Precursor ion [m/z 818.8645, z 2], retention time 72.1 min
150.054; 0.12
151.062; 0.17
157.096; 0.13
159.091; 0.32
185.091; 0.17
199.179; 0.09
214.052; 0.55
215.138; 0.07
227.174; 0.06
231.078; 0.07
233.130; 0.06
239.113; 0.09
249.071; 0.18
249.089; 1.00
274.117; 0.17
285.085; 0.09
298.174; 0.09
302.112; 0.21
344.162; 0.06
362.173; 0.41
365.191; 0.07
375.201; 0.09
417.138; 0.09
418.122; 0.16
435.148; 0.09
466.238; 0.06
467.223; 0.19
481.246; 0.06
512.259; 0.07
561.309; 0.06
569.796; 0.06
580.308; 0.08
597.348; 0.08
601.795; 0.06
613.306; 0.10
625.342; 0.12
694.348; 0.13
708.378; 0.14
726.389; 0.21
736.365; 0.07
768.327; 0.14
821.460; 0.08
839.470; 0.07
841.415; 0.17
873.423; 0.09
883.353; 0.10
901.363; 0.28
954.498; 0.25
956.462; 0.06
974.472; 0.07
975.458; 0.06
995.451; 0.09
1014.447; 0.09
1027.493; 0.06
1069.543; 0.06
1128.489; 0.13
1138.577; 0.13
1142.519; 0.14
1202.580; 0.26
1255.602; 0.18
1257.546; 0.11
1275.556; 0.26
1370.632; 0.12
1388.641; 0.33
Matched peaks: {"249.089": "b2", "362.173": "b3", "159.091": "imm W", "901.363": "y7", "1202.580": "b10", "1275.556": "y10", "302.112": "internal-DW", "467.223": "internal-HTLD", "249.071": "y2", "274.117": "internal-DW-CO", "185.091": "b2-CH4SO", "1138.577": "b10-CH4SO", "1128.489": "y9", "1257.546": "y10-H2O", "883.353": "y7-H2O", "298.174": "b3-CH4SO", "417.138": "y3-H2O", "239.113": "internal-HT", "375.201": "internal-LFN", "873.423": "b7", "1014.447": "y8", "435.148": "y3", "974.472": "b8", "512.259": "internal-FNIH", "231.078": "b2-H2O", "365.191": "internal-NIH", "215.138": "internal-TL", "736.365": "b6", "601.795": "b10²⁺", "466.238": "internal-NIHT", "956.462": "b8-H2O", "344.162": "b3-H2O", "1069.543": "b9-H2O"}
Putative peptide: TM(+15.99)LFNIHTLDWDD, 0.99
PTMs: oxidation on M2
Molecular formula: C73H105N17O24S
Monoisotopic mass: 1635.7239 Da
Explained intensity: 56%
Cleavages seen: 9 of 12
Observed mass: 1635.714 Da

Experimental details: Cleaved with trypsin. Acquired on Orbitrap Fusion Lumos with HCD.